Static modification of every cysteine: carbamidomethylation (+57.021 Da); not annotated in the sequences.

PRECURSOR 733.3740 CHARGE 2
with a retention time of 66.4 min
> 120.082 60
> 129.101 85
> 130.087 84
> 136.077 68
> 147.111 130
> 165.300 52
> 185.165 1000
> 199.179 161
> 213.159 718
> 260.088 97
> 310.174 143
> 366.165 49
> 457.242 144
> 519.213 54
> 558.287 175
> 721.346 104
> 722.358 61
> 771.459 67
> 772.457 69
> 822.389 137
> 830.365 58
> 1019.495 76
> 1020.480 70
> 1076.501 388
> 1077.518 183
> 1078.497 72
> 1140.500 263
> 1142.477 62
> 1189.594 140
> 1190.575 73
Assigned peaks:
- 120.082: F immonium
- 129.101: y1-18
- 130.087: y1-17
- 136.077: Y immonium
- 147.111: y1
- 185.165: a2
- 213.159: b2
- 310.174: y2
- 366.165: int(TYT)
- 457.242: y3
- 558.287: y4
- 721.346: y5
- 822.389: y6
- 1076.501: y10-64
- 1140.500: y10
Candidate peptides:
#1 VLIGGGM[Oxidation]TYTFYK - 0.99
Elemental formula: C69H104N14O19S
Monoisotopic mass: 1464.7323 Da
Intensity explained: 73%
Cleavages seen: 8 of 12
Precursor neutral mass: 1464.733 Da

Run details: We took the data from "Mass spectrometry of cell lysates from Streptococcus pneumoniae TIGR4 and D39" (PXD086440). The study covers Streptococcus pneumoniae TIGR4 and Streptococcus pneumoniae D39. Recorded for this sample: strain: D39; genotype: wild type; material: cell lysate; extract: size-exclusion fractions 4-5, >10 kDa, SDS-PAGE band. The proteins had been digested by trypsin. Spectrometer: Q Exactive HF.